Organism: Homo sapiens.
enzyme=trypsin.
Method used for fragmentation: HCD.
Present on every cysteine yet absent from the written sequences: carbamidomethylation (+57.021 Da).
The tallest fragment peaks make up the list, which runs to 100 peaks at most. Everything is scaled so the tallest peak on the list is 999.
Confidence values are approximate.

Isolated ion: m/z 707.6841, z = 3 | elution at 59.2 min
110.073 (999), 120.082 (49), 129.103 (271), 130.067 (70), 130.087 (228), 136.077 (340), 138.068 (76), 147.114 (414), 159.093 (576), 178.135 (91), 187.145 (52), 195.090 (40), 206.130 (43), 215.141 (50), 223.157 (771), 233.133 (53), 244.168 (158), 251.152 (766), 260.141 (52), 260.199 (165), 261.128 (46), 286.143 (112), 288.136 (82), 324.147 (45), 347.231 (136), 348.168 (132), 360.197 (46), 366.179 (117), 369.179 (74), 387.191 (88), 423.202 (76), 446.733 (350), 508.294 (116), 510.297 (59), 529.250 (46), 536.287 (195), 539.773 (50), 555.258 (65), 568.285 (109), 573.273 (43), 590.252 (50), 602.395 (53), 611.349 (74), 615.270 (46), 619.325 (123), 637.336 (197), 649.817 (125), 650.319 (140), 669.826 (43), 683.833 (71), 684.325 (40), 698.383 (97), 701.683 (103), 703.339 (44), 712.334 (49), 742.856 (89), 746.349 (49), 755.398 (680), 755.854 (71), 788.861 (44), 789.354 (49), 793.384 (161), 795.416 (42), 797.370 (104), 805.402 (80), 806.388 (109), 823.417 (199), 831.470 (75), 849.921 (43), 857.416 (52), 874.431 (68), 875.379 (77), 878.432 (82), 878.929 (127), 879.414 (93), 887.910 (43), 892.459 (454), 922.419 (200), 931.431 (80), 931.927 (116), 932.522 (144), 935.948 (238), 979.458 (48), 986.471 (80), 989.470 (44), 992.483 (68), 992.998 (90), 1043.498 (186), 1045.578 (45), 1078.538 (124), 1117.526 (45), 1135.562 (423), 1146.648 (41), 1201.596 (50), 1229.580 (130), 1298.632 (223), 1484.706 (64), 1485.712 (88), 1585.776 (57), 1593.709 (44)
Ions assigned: immonium H 110.073, a2 223.157, b2 251.152, y7 755.398, immonium W 159.093, y8 892.459, y10 1135.562, y1 147.114, y8^2 446.733, immonium Y 136.077, y1-H2O 129.103, y16^2 935.948, y1-NH3 130.087, y11 1298.632, b16-H2O^2 922.419, b7 823.417, b6 637.336, b5 536.287, b9 1043.498, y2 260.199, y13^2 793.384, y11^2 M+1 650.319, y3 347.231, b3-H2O 348.168, b10 1229.580, y15^2 M+1 878.929, y11^2 649.817, y9 1078.538, b6-H2O 619.325, b3 366.179, a5 508.294, b16^2 M+1 931.927, LDG internal 286.143, y10^2 568.285, b14-H2O^2 797.370, parent-H2O^3 701.683, y6 698.383, y12^2 742.856, y12 M+1 1485.712, DGIT internal 387.191, y15^2 878.432, TW internal 288.136, b16^2 931.431, b8 986.471, b7-H2O 805.402, b4 423.202, y5 611.349, b13^2 755.854, b11^2 683.833, y17^2 992.483, y12 1484.706, y4 510.297, IT-CO internal 187.145, TW-CO internal 260.141, a10 1201.596, IT internal 215.141, y9^2 539.773, b12^2 712.334, WH internal 324.147, y14^2 849.921, b15^2 887.910, a7 795.416, HG internal 195.090
First choice: HLDGITWYGWHGSTYSLK
P(correct): 0.99
Modifications: none
Molecular formula: C100H137N25O27
Calculated monoisotopic mass: 2120.0116 Da
Matched intensity: 83%
Bonds covered: 17 of 17
Order taken from the database: none